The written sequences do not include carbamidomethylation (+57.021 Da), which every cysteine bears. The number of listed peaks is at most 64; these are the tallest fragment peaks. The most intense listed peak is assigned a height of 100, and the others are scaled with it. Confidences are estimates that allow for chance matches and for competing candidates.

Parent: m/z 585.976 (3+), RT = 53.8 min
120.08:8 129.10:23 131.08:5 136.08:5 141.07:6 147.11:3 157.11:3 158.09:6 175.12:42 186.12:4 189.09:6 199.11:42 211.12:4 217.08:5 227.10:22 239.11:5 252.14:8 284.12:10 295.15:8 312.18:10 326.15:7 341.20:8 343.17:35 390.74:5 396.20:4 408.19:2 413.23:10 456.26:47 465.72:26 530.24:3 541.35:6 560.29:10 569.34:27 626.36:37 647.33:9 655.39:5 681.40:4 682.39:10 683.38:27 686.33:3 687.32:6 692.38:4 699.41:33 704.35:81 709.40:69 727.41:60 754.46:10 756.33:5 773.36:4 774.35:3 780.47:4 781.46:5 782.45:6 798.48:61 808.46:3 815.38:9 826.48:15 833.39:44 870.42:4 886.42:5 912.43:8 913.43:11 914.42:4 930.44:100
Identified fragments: y1 (175.12) | y2 (312.18) | y3 (413.23) | y4 (560.29) | y5 (647.33) | y6 (704.35) | y7 (833.39) | y8 (930.44) | y8 2+ (465.72) | b3 (343.17) | b4 (456.26) | b5 (569.34) | b6 (626.36) | b7 (727.41) | b8 (826.48) | y1-H2O (157.11) | y1-NH3 (158.09) | y2-NH3 (295.15) | y3-NH3 (396.20) | y6-H2O (686.33) | y6-NH3 (687.32) | y7-H2O (815.38) | y7-H2O 2+ (408.19) | y8-H2O (912.43) | b2-NH3 (211.12) | b3-NH3 (326.15) | b7-H2O (709.40) | b8-H2O (808.46) | a7 (699.41) | a8 (798.48) | PE-CO internal (199.11) | PE internal (227.10) | TH internal (239.11) | PEG internal (284.12) | Imm-F (120.08)
Peptide: RADLLGTVPEGSFTHR
Estimated probability: 99%
PTMs: none; Formula: C76H122N24O24; Intensity explained: 81%; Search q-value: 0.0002; Protein: V-type ATP synthase alpha chain (atpA, Q73M28); Position in protein: 135-150; Organism: Treponema denticola; Measured neutral mass: 1754.906 Da; Order not shown by the fragments: R1-D3

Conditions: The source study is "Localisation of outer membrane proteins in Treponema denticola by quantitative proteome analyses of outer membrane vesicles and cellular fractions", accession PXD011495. The analysed material came from Treponema denticola ATCC 35405. Experimental condition: strain: ATCC 35405. Digest: trypsin. Mass spectrometer used: Q Exactive.